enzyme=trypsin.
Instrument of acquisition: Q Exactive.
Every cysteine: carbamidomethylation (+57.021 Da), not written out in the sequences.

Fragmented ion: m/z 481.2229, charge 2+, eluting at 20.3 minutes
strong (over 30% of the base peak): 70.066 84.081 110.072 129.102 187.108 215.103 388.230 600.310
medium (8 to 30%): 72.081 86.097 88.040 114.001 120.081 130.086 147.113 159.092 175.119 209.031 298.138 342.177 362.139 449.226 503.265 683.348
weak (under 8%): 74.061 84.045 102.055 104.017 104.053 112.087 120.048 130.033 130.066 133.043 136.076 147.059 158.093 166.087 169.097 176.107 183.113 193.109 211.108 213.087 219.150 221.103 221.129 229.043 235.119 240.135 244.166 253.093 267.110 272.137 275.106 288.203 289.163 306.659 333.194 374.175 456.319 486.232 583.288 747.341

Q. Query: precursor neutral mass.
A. 960.431 Da, calculated as (m/z − 1.00728) × 2.

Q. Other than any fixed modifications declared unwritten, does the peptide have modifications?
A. Yes. To report: oxidation on M3.

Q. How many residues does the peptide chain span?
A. 8 residues long.

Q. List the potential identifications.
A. DVM[+15.9949]PDVNR (prob. 99%)

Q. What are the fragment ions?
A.
y5 600.31
a2 187.11
Imm-P 70.07
b2 215.10
y3 388.23
y6-CH4SO²⁺ 342.18
y1 175.12
Imm-V 72.08
y6-CH4SO 683.35
b3-CH4SO 298.14
parent-CH4SO²⁺ 449.23
a1 88.04
b3 362.14
y5-NH3 583.29
y6 747.34
y2-NH3 272.14
Imm-R-NH3 112.09
y2 289.16
Imm-M 104.05
y6²⁺ 374.18
PD internal 213.09
y1-NH3 158.09
y4-NH3 486.23

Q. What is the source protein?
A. Glucose-6-phosphate isomerase (M513_06373, A0A085M671), residues 268 to 275.

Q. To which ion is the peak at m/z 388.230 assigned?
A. Peak at m/z 388.230, assigned y3: the last 3 residues (VNR), charge 1+.

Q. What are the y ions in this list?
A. y1, y2, y3, y5 and y6.

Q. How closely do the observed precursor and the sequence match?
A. The mass error is -2.3 ppm, as the calculated m/z is 481.2240.